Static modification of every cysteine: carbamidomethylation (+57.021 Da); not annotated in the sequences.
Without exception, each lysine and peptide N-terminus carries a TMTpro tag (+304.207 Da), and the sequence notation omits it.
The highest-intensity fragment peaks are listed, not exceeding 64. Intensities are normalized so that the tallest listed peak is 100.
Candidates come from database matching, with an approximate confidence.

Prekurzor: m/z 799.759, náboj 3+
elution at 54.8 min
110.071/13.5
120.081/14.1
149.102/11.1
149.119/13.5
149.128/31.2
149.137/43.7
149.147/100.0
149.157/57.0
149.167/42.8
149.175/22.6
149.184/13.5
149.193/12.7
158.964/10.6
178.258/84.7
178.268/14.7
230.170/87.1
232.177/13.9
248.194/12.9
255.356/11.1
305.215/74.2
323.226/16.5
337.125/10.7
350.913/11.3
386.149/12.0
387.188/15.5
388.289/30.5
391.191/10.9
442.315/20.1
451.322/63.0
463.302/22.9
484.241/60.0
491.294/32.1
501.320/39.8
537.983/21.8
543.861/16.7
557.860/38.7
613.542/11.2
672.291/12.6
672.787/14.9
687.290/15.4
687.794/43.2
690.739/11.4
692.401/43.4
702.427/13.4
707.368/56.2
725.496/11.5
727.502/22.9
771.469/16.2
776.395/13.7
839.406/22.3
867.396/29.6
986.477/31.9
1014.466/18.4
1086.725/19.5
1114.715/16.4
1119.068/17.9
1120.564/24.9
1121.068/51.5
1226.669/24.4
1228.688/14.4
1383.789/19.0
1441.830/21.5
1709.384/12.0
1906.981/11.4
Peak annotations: 120.08 [imm. F], 305.22 [tag ion], 442.32 [y2^2], 451.32 [y1], 463.30 [a1], 491.29 [b1], 692.40 [y6^2], 707.37 [b3], 839.41 [a4], 867.40 [b4], 986.48 [a5], 1014.47 [b5], 1383.79 [y6], 1906.98 [y10]
ID: WTDCFPCQDKK
P(correct): 0.99
Formula: C88[13C]21H168N20[15N]6O29S2
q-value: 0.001
Measured neutral mass: 2396.255 Da
Order taken from the database: T2-D3, P6-D9

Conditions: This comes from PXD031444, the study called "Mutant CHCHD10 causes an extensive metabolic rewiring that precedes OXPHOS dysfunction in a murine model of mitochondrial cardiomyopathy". The sample originates from Mus musculus. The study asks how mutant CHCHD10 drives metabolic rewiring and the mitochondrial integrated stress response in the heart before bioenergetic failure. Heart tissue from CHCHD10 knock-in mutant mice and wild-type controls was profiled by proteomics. Sample conditions: material: heart. The enzyme used for digestion was trypsin. Instrument used: Orbitrap Fusion Lumos. Fragmentation used: HCD.